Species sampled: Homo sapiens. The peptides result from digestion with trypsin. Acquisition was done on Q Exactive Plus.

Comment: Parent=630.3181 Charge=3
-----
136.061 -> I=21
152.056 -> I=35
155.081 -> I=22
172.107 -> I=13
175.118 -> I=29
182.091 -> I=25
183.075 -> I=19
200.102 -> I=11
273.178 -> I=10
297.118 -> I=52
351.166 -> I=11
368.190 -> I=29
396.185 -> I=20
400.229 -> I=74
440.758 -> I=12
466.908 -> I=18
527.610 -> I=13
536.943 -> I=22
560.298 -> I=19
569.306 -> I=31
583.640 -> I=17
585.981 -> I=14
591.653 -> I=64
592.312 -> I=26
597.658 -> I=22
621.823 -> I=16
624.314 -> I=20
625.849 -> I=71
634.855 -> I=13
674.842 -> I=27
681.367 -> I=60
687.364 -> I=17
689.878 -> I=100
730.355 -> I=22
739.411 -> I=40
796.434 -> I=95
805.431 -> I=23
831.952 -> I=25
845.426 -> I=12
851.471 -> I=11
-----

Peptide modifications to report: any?
Yes, list phosphorylation on T12.

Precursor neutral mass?
Result 1887.932 Da; calc: (m/z − 1.00728) × 3.

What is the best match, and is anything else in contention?
- QANVQIQEIQRT[Phospho]PQR: confident, 99%

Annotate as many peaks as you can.
ion	m/z
a2	172.107
y1	175.118
b2-H2O	182.091
b2-NH3	183.075
b2	200.102
b3-NH3	297.118
b4-NH3	396.185
y3	400.229
y7-H3PO4²⁺	440.758
y9-H3PO4²⁺	569.306
p-H3PO4³⁺	597.658
p-H2O³⁺	624.314
y10-H3PO4²⁺	625.849
y10²⁺	674.842
y11-H3PO4²⁺	689.878
y11-NH3²⁺	730.355
y12-H3PO4²⁺	739.411
y13-H3PO4²⁺	796.434
y14-H3PO4²⁺	831.952
y13²⁺	845.426

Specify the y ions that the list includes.
y1, y3, y10 and y13.